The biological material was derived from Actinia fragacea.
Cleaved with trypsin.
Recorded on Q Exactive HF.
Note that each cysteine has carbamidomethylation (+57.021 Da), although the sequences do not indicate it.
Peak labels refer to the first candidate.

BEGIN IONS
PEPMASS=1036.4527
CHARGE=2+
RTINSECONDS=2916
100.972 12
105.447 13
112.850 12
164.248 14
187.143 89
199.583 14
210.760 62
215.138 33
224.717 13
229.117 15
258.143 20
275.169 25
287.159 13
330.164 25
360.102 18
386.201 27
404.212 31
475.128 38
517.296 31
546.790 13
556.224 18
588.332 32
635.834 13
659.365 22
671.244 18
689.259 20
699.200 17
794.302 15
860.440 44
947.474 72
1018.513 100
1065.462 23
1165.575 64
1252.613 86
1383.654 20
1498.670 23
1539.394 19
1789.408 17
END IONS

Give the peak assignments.
- a2, 187.14
- b2, 215.14
- int(ID), 229.12
- y2-NH3, 258.14
- y2, 275.17
- b3, 330.16
- int(DDE), 360.10
- y3-H2O, 386.20
- y3, 404.21
- int(DDED), 475.13
- y4, 517.30
- b5-H2O, 556.22
- y5, 588.33
- y6, 659.37
- b6-H2O, 671.24
- b6, 689.26
- y8, 860.44
- y9, 947.47
- y10, 1018.51
- y11, 1165.58
- y12, 1252.61
- y13, 1383.65
- y14, 1498.67

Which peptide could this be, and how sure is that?
TIDDEDMSFASSNAALEQK
Assignment confidence: 0.90

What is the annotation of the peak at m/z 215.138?
m/z 215.138, ion b2, the first 2 residues (TI), charge 1+.

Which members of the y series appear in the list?
y2, y3, y4, y5, y6, y8, y9, y10, y11, y12, y13 and y14.